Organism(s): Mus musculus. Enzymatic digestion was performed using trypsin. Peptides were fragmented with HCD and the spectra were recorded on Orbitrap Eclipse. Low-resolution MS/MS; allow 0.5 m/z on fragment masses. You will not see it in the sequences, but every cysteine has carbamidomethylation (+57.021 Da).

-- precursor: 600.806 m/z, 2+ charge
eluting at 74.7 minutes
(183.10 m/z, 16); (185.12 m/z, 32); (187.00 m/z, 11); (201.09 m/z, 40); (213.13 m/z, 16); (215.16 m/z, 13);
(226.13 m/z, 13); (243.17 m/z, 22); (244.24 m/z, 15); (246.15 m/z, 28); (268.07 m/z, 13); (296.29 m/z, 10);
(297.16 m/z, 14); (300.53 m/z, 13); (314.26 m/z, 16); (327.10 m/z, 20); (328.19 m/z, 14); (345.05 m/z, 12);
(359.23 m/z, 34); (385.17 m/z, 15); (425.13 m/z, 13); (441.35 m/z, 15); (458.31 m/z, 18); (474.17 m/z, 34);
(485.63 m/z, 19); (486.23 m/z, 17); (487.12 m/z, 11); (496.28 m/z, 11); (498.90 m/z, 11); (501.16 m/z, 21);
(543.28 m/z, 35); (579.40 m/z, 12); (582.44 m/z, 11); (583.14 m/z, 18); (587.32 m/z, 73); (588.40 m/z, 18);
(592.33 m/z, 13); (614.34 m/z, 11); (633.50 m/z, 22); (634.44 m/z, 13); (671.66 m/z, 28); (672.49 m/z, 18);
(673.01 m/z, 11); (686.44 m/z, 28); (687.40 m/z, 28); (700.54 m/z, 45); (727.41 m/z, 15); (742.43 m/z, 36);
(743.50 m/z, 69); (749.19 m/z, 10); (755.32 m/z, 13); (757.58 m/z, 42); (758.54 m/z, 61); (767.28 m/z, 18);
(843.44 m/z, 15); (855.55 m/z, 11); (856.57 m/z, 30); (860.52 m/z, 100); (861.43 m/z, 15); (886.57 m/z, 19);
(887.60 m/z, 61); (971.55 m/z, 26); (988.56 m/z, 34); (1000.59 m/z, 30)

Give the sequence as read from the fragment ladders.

The precursor m/z of 600.806 at charge 2+ translates to a neutral mass of 1199.597 Da.

With water plus a proton (19.018) as the starting point, the y ladder from the C-terminus reads:
y2 246.15: +227.13 = a gap that may be A + R, or K/Q + V, or L/I + N (this step gives no order)
y3 359.23: +113.08 = L/I
y4 474.17: +114.94 = D
y5 587.32: +113.15 = L/I
y6 700.54: +113.22 = L/I
y7 860.52: +159.98 = C(+57.02)
y8 988.56: +128.04 = K/Q
Interval from the last y ion to the full peptide (MH+): 212.04 = a gap that may be D + P, or L/I + V (this step gives no order)

b series read N-terminus first; origin at a proton (1.007):
b2 213.13: +212.12 = a gap that may be D + P, or L/I + V (this step gives no order)
b4 501.16: +288.03 = a gap that may be C(+57.02) + K/Q (this step gives no order)
b5 614.34: +113.18 = L/I
b6 727.41: +113.07 = L/I

Reading, N- to C-terminus: (212.12 Da)(K/Q)CLLDL(227.13 Da) (unresolved stretches are given as masses). Leu and Ile weigh the same, so both are written L.

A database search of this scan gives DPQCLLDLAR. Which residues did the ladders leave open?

- DP: calculated 212.080, observed 212.12
- AR: calculated 227.138, observed 227.13
Total: 1199.597 Da calculated, 1199.597 Da from the precursor.

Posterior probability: 0.99
Assigned peaks: 185.12 = a2+, 213.13 = b2+, 246.15 = y2+, 359.23 = y3+, 474.17 = y4+, 501.16 = b4+, 543.28 = y9++, 587.32 = y5+, 588.40 = y5+ iso1, 614.34 = b5+, 700.54 = y6+, 727.41 = b6+, 843.44 = y7-NH3+, 860.52 = y7+, 861.43 = y7+ iso1, 988.56 = y8+